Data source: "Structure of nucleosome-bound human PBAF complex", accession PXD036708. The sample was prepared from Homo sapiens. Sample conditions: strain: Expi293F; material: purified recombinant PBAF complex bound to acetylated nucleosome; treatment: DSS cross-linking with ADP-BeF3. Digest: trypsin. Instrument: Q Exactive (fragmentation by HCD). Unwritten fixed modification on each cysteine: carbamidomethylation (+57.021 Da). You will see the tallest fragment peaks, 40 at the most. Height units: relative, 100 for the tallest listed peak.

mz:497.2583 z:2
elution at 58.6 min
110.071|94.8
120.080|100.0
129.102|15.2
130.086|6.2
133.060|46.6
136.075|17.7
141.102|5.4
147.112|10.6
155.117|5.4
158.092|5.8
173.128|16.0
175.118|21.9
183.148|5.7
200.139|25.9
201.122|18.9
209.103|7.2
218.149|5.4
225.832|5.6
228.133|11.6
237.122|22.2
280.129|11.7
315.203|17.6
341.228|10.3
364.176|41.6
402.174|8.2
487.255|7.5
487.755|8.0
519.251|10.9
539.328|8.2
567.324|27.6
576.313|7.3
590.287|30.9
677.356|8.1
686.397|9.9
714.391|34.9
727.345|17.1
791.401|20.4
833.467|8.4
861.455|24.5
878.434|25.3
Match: RALPEFFN
How sure: 0.95
Formula: C47H68N12O12
Precursor error: -6.0 ppm
Matched intensity: 37%
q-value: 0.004
Precursor neutral mass: 992.502 Da
Specificity: one end was not made by the enzyme
Peak identities: 133.060 = y1, 280.129 = y2, 341.228 = b3, 567.324 = b5, 714.391 = b6, 861.455 = b7, 539.328 = a5, 686.397 = a6, 833.467 = a7, 487.255 = internal LPEF, 120.080 = Imm-F